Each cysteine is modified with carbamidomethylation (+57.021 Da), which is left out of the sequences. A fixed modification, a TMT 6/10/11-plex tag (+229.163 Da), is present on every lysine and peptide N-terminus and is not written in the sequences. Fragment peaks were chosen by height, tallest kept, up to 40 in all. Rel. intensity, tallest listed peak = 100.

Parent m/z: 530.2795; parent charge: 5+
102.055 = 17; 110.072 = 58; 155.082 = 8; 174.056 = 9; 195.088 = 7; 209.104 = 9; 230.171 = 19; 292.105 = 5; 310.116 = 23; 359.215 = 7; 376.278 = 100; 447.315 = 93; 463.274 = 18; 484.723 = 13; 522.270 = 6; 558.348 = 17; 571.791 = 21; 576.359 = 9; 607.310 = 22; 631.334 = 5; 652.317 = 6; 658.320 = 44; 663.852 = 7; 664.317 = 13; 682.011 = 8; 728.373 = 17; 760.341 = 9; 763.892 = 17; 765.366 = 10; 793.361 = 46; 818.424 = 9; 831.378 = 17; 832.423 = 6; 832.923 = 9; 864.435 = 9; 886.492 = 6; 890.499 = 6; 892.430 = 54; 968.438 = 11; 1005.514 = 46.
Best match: ESW[+31.9898]EVIHAIEAHHGDVEAK
Conf.: very likely, 90%
Alternative assignments: none
Mods: dioxidation on W3; Calculated mass: 2646.3444 Da; Backbone bonds with an ion: 15 of 18; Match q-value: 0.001; From protein: Ribonuclease Y (rny, Q24W62); Neutral mass: 2646.361 Da; Stretches of unproven order: S2-W3, H13-D15
Labelled peaks: 376.278 is y(1)+; 447.315 is y(2)+; 110.072 is H immonium; 892.430 is b(5)+; 793.361 is b(4)+; 1005.514 is b(6)+; 658.320 is b(15)+++; 310.116 is int. HGD; 607.310 is b(8)++; 571.791 is b(7)++; 230.171 is whole tag; 558.348 is y(3)-H2O+; 728.373 is b(10)++; 763.892 is b(11)++; 102.055 is E immonium; 664.317 is b(3)+; 765.366 is a(4)+; 832.923 is b(12)++ iso1; 864.435 is a(5)+; 209.104 is int. HA; 576.359 is y(3)+; 663.852 is b(9)++; 359.215 is b(1)+; 195.088 is int. HG; 832.423 is b(12)++

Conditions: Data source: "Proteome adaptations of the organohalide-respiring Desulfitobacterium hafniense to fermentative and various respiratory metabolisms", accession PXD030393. Species sampled: Desulfitobacterium hafniense DCB-2. Recorded for this sample: strain: DCB-2; material: cells; extract: OFF-Gel peptide fraction; fraction: 03. Enzyme: trypsin. Recorded with HCD fragmentation (instrument: Orbitrap Fusion Lumos).